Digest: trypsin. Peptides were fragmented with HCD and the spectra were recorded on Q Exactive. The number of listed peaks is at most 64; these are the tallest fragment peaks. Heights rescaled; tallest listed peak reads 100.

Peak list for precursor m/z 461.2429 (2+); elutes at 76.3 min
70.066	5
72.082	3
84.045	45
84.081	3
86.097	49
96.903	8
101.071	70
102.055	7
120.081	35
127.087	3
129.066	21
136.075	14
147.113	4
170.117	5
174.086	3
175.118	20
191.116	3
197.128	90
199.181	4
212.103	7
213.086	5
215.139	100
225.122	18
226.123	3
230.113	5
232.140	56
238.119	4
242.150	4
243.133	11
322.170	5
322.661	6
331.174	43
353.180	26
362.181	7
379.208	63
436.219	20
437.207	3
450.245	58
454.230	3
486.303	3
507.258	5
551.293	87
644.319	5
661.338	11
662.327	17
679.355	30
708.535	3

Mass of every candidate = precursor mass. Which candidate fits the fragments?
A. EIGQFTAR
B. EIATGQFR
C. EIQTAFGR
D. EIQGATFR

Final answer: C, EIQTAFGR.

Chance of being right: 99%
Marked peaks: 84.045 is imm(E-H2O); 86.097 is imm(L/I); 101.071 is imm(Q); 102.055 is a1; 120.081 is imm(F); 175.118 is y1; 212.103 is int QT-H2O; 215.139 is a2; 225.122 is b2-H2O; 226.123 is b2-H2O iso1; 230.113 is int QT; 232.140 is y2; 242.150 is int IQ; 243.133 is b2; 331.174 is y6-H2O^2; 353.180 is b3-H2O; 362.181 is y3-NH3; 379.208 is y3; 450.245 is y4; 454.230 is b4-H2O; 551.293 is y5; 661.338 is y6-H2O; 662.327 is y6-NH3; 679.355 is y6